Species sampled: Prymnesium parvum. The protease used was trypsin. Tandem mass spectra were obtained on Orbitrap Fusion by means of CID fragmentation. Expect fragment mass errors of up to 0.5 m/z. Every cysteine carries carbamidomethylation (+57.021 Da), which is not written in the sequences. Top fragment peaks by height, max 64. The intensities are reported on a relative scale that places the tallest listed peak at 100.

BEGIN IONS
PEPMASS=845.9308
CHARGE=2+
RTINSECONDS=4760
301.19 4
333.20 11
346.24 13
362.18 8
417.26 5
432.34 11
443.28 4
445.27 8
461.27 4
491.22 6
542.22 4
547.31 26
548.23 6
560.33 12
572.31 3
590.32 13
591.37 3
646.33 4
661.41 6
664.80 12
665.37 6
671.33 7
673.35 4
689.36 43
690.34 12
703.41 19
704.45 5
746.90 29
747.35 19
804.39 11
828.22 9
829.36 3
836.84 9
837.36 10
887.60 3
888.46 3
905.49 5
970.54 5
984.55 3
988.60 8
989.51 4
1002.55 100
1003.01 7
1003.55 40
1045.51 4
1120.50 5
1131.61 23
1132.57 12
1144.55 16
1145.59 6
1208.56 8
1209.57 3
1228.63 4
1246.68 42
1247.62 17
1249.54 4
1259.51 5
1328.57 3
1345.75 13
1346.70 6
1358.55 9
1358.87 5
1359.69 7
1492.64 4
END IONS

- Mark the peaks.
  y10 = 1002.55, b6 = 689.36, y12 = 1246.68, y14²⁺ = 746.90, y5 = 547.31, y11 = 1131.61, y7 = 703.41, y12 iso1 = 1247.62, b11 = 1144.55, y13 = 1345.75, b3 = 346.24, b5 = 560.33, y11 iso1 = 1132.57, b6 iso1 = 690.34, y4 = 432.34, y3 = 333.20, y8 = 804.39, precursor-H2O²⁺ = 836.84, b4 = 445.27, b9 = 988.60, b6-H2O = 671.33, y13 iso1 = 1346.70, a6 = 661.41, y5 iso1 = 548.23, b11 iso1 = 1145.59, b12 = 1259.51, y9 = 905.49, b9-H2O = 970.54, y7 iso1 = 704.45, a4 = 417.26, b9 iso1 = 989.51, y14 = 1492.64, b5-H2O = 542.22, y13²⁺ = 673.35, y6 = 646.33, y12-H2O = 1228.63, b10 = 1045.51, y9-NH3 = 888.46, y10-H2O = 984.55, y13-NH3 = 1328.57

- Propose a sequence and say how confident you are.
  VVFVDEPTTGVDVGTR
Reliability: high

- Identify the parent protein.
  ABC transporter domain-containing protein (AB1Y20_007515, A0AB34IVG1), residues 1489 to 1504 (other genes whose proteins hold it: 2).